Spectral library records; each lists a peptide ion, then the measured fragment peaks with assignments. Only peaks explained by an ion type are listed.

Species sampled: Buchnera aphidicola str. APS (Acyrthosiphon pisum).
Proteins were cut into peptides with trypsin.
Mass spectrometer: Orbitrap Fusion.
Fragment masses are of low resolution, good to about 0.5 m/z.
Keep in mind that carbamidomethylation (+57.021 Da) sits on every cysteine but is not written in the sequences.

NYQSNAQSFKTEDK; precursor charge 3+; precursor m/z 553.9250
120.1 12 immonium F
129.1 100 y1-H2O
136.0 72 immonium Y
147.1 57 y1
250.1 66 a2
261.1 11 b2-NH3
262.2 30 y2
278.1 21 b2
373.2 14 y3-H2O
492.3 31 y4
521.0 20 b9(2+)
620.4 17 y5
627.8 21 y11(2+)
692.1 16 y12(2+)
767.5 16 y6
854.5 32 y7
982.5 12 y8
How sure: almost certain, 99%

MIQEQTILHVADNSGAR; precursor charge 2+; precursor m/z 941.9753
157.1 14 y1-H2O
175.1 28 y1
217.1 39 a2
345.3 14 a3
373.3 29 b3
502.4 24 b4
504.3 55 y5
690.4 59 y7
691.4 15 y7 M+1
713.4 26 b6-H2O
731.4 15 b6
789.5 41 y8
876.5 19 y16(2+)
926.5 85 y9
927.5 20 y9 M+1
1039.7 100 y10
1040.8 25 y10 M+1
1094.7 13 b9
1152.8 22 y11
1253.7 29 y12
1381.9 16 y13
How sure: almost certain, 99%